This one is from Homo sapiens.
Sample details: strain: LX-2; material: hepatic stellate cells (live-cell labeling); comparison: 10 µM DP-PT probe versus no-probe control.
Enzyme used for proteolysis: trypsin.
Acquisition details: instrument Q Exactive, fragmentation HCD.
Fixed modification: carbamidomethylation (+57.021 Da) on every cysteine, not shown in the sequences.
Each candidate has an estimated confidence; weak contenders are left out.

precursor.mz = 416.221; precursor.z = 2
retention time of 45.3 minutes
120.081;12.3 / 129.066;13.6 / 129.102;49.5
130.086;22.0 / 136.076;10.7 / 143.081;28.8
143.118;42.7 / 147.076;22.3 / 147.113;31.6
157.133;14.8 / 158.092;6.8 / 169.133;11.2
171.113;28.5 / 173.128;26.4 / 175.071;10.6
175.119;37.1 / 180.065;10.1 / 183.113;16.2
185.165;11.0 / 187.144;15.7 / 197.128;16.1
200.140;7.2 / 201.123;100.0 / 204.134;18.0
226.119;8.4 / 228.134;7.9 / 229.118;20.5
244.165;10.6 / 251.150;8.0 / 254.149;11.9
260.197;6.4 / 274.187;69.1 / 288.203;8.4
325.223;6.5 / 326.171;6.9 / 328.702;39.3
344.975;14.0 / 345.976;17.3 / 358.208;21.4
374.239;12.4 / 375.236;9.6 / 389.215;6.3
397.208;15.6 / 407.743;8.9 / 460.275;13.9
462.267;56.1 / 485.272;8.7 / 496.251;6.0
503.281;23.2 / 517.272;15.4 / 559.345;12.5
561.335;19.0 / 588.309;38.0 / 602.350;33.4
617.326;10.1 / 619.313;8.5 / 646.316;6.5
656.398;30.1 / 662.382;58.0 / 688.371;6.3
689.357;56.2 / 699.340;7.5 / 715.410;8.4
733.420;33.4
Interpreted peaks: 175.119 = y(1); 274.187 = y(2); 389.215 = y(3); 517.272 = y(4); 588.309 = y(5); 689.357 = y(6); 143.081 = b(1); 158.092 = y(1)-NH3; 226.119 = b(2)-H2O
Top candidate: (+43.01)-VTAQDVR, probability 90%
Modified residues: carbamylation on the N-terminus; Intensity explained: 20%; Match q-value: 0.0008; Source protein: Moesin (MSN, P26038); Species: Homo sapiens; Neutral mass: 830.427 Da